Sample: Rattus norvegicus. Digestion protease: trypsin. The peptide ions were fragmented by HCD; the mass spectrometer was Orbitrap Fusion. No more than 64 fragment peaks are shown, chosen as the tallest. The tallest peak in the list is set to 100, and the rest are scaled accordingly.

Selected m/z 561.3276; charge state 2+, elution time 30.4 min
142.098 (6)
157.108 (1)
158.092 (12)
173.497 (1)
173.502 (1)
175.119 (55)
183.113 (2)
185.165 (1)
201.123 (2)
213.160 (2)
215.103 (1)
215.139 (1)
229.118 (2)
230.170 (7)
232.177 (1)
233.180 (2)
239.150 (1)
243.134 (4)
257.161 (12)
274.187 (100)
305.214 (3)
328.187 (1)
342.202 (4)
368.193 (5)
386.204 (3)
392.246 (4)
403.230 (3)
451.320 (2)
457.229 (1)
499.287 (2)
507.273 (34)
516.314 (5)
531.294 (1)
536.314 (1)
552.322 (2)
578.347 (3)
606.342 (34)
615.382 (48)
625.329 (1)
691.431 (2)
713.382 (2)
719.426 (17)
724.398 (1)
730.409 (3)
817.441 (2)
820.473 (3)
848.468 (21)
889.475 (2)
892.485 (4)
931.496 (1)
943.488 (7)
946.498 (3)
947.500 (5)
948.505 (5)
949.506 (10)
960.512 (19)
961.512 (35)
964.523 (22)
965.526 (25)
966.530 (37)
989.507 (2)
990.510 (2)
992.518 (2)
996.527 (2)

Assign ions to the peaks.
- y1-H2O, 157.108
- y1-NH3, 158.092
- y1, 175.119
- int. VI-CO, 185.165
- int. EV-CO, 201.123
- int. VI, 213.160
- int. DV, 215.103
- int. IE-CO, 215.139
- int. EV, 229.118
- int. IE, 243.134
- y2-NH3, 257.161
- y2, 274.187
- tag ion, 305.214
- int. DVI, 328.187
- int. VIE, 342.202
- y3-NH3, 386.204
- b1, 392.246
- y3, 403.230
- int. DVIE, 457.229
- y4-NH3, 499.287
- b2, 507.273
- y4, 516.314
- precursor-H2O(2+), 552.322
- a3, 578.347
- b3, 606.342
- y5, 615.382
- a4, 691.431
- y6-NH3, 713.382
- b4, 719.426
- y6, 730.409
- a5, 820.473
- b5, 848.468

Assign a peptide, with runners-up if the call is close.
[TMTpro]-SDVIEVR (confident)

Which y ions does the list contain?
y1, y2, y3, y4, y5 and y6.